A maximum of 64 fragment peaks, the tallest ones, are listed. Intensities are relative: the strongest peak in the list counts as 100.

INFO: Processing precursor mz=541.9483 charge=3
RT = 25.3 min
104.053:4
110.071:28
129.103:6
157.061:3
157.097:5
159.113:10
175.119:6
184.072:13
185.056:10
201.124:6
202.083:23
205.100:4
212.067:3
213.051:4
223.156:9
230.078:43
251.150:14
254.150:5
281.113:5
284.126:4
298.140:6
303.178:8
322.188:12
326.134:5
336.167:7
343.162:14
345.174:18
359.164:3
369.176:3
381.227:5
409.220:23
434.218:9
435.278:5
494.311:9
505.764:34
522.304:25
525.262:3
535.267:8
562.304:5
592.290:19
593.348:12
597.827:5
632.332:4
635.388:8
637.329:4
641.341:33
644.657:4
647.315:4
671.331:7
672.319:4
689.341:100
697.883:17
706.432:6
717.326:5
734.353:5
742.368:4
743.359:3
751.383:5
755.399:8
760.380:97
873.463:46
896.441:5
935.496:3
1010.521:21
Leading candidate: NDLSAIHIAPGTMAGR (prob. 99%)
PTMs: none; Formula: C68H114N22O22S; Error: +2.0 ppm; Matched intensity: 79%; Protein: Large ribosomal subunit protein uL4 (rpl4, P60846); Location: 221-236; Precursor neutral mass: 1622.823 Da; Cleavage: one end was not made by the enzyme; Residues the ladder does not order: A14-G15
Fragment annotation:
689.341,y7
760.380,y8
873.463,y9
230.078,b2
505.764,y10++
641.341,y13++
110.071,Imm-H
202.083,a2
409.220,int SAIH
1010.521,y10
592.290,y6
345.174,y7++
697.883,y14++
343.162,b3
251.150,int IH
322.188,int AIH
434.218,y4
223.156,int IH-CO
755.399,y15++
303.178,y3
535.267,y5
671.331,y7-H2O
336.167,y7-H2O++
201.124,int LS
175.119,y1
734.353,b7-NH3
597.827,y12++
562.304,y11++
326.134,b3-NH3
104.053,Imm-M
742.368,y8-H2O
672.319,y7-NH3
213.051,b2-NH3
632.332,y13-H2O++
212.067,b2-H2O
935.496,b9

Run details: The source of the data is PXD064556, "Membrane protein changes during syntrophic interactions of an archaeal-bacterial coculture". Species listed for the study: Nitratidesulfovibrio vulgaris str. Hildenborough and Methanococcus maripaludis S2. Experimental condition: treatment: monoculture; material: whole cells; medium: CCMA medium, anaerobic, 37 °C; time: stationary phase. The peptides result from digestion with trypsin. How were the spectra acquired? On Orbitrap Exploris 480, using HCD.